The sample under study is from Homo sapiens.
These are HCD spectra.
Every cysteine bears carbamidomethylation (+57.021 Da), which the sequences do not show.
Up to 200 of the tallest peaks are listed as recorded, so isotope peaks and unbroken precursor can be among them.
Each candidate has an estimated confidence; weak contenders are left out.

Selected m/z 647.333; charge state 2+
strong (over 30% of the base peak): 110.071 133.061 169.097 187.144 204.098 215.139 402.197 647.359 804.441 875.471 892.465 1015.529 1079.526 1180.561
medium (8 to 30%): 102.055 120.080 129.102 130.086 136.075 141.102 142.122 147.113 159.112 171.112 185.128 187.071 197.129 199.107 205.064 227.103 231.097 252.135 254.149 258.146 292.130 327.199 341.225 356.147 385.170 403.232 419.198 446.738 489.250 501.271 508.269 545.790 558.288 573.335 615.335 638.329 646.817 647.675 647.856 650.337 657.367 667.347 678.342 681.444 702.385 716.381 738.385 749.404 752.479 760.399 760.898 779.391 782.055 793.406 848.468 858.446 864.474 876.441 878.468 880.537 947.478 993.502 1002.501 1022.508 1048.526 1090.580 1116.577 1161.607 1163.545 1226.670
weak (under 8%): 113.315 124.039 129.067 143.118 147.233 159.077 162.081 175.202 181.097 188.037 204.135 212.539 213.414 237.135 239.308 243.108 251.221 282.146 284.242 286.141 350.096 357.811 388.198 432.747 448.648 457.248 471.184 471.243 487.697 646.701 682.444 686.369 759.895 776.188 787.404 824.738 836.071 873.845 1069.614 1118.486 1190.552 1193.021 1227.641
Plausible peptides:
  LTGM(+15.99)AFRVPTAN - 0.99
Elemental formula: C56H92N16O17S | Calculated mass: 1292.6547 Da | Protein's organism: Homo sapiens | Neutral mass: 1292.651 Da | Order not fixed by the main ion series: P9-T10
Marked peaks: 133.061 = y1 | 204.098 = y2 | 402.197 = y4 | 501.271 = y5 | 657.367 = y6 | 804.441 = y7 | 875.471 = y8 | 1022.508 = y9 | 1079.526 = y10 | 1180.561 = y11 | 215.139 = b2 | 419.198 = b4 | 793.406 = b7 | 892.465 = b8 | 446.738 = b8++ | 1090.580 = b10 | 545.790 = b10++ | 1161.607 = b11 | 187.071 = y2-NH3 | 385.170 = y4-NH3 | 787.404 = y7-NH3 | 858.446 = y8-NH3 | 1015.529 = y10-CH4SO | 1116.577 = y11-CH4SO | 1163.545 = y11-NH3 | 197.129 = b2-H2O | 254.149 = b3-H2O | 388.198 = b7-H2O++ | 187.144 = a2 | 864.474 = a8 | 615.335 = p-CH4SO++ | 638.329 = p-H2O++ | 159.077 = internal TG | 171.112 = internal PT-CO | 181.097 = internal PT-H2O | 199.107 = internal PT | 205.064 = internal GM(+15.99) | 120.080 = imm. F